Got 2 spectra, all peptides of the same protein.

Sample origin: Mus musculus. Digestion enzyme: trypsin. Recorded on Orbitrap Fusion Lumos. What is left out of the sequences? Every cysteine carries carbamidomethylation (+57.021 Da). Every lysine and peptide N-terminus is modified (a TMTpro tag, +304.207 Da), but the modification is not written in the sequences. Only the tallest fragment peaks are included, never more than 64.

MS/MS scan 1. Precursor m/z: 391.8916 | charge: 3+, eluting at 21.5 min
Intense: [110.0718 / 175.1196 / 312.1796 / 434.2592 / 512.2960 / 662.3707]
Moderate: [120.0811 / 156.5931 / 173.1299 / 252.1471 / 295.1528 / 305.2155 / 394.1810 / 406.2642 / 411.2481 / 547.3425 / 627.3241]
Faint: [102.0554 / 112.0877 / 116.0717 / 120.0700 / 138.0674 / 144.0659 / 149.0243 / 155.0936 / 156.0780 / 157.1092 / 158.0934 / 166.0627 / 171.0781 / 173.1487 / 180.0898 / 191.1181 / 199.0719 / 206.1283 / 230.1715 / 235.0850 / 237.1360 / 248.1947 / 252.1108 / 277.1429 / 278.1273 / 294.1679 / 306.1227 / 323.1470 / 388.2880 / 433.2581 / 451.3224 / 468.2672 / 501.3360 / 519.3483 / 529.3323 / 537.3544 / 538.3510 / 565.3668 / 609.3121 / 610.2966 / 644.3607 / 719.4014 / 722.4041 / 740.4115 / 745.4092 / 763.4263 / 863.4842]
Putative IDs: {"ELDTVHR": "99%"}
Explained peaks: Imm-E = 102.0554, Imm-H = 110.0718, Imm-R-NH3 = 112.0877, y2²⁺ = 156.5931, y1-H2O = 157.1092, y1-NH3 = 158.0934, y1 = 175.1196, y3²⁺ = 206.1283, internal VH = 237.1360, y2-H2O = 294.1679, y2-NH3 = 295.1528, intact tag = 305.2155, y2 = 312.1796, a1 = 406.2642, y3 = 411.2481, b1 = 434.2592, y4 = 512.2960, a2 = 519.3483, b2-H2O = 529.3323, b2 = 547.3425, y5-H2O = 609.3121, y5-NH3 = 610.2966, y5 = 627.3241, b3-H2O = 644.3607, b3 = 662.3707, y6-H2O = 722.4041, y6 = 740.4115, b4-H2O = 745.4092, b4 = 763.4263

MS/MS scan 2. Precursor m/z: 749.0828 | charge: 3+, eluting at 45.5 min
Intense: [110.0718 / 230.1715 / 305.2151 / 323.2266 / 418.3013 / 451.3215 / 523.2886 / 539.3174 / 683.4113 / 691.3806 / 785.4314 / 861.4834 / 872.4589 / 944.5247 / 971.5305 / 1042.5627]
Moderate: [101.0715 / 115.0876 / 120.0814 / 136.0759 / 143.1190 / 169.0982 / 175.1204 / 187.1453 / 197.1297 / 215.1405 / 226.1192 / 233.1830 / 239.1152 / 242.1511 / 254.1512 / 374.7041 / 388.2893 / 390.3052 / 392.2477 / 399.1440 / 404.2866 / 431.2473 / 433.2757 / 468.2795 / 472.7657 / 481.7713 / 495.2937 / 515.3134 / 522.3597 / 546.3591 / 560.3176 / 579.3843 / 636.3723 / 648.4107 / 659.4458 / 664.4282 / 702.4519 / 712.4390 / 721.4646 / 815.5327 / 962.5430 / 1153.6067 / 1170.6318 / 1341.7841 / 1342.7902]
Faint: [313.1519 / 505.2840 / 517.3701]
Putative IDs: {"SMPAGLTLQAVSPQSLQGR": "99%"}
Explained peaks: Imm-Q = 101.0715, y1 = 175.1204, internal PAG = 226.1192, internal AGL = 242.1511, intact tag = 305.2151, internal SPQ = 313.1519, b1 = 392.2477, a2 = 495.2937, b2-H2O = 505.2840, b2 = 523.2886, y5 = 560.3176, b4 = 691.3806, y7 = 785.4314, b6 = 861.4834, y8 = 872.4589, b7-H2O = 944.5247, b7 = 962.5430, y9 = 971.5305, y10 = 1042.5627, y11-NH3 = 1153.6067, y11 = 1170.6318

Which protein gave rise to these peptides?
Pleckstrin homology domain containing, family A member 5 (Plekha5, E9Q6H8).

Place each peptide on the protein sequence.
SMPAGLTLQAVSPQSLQGR (602-620), ELDTVHR (1119-1125).

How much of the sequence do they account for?
In residues: 26 of 1269, or 2%.